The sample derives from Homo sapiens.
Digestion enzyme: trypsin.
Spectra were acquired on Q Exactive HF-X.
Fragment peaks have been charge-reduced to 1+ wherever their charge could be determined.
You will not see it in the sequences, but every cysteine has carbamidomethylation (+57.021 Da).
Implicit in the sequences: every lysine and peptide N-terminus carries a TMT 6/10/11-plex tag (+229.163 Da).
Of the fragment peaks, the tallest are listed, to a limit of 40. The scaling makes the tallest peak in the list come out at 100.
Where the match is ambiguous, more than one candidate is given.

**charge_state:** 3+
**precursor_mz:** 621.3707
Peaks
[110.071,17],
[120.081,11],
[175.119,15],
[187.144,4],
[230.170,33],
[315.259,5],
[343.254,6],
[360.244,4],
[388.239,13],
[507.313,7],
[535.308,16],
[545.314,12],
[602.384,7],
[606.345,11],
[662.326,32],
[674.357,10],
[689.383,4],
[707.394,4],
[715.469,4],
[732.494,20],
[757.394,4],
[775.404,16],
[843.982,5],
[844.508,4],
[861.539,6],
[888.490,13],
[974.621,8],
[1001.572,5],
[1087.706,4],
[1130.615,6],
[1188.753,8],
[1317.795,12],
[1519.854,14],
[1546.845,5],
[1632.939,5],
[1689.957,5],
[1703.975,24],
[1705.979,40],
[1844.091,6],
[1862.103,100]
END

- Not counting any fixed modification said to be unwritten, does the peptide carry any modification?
  No modification to report.

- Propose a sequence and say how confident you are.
  LSDETLLEISKR, probability 0.99

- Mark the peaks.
  175.119: y1; 230.170: intact tag; 315.259: a1; 343.254: b1; 545.314: b3; 602.384: y3-NH3; 674.357: b4; 715.469: y4-NH3; 732.494: y4; 757.394: b5-H2O; 775.404: b5; 861.539: y5; 888.490: b6; 974.621: y6; 1001.572: b7; 1087.706: y7; 1130.615: b8; 1188.753: y8; 1317.795: y9; 1519.854: y11; 1862.103: parent

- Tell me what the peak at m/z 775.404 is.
  The ion at m/z 775.404 is b5, corresponding to the first 5 residues (LSDET), charge 1+.